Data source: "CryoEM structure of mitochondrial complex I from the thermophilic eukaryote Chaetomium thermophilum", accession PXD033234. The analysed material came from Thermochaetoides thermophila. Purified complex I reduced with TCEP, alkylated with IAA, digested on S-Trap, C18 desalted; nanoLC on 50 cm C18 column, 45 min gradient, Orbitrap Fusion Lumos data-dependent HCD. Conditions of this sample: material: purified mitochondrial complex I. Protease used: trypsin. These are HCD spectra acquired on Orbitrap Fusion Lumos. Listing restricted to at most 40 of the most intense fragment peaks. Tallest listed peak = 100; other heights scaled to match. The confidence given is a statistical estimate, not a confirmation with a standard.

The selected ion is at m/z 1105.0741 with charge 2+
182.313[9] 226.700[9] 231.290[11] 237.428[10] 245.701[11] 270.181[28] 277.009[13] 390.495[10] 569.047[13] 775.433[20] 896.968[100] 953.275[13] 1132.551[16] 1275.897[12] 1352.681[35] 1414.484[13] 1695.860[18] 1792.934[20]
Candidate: VLGM(+15.99)PPFVADFLMGGVSAAVSK, probability 0.60; anything else, probability 0.40
Fragment matches: y9 (775.433) | y14 (1352.681) | y17 (1695.860) | y18 (1792.934) | y18²⁺ (896.968) | b3 (270.181)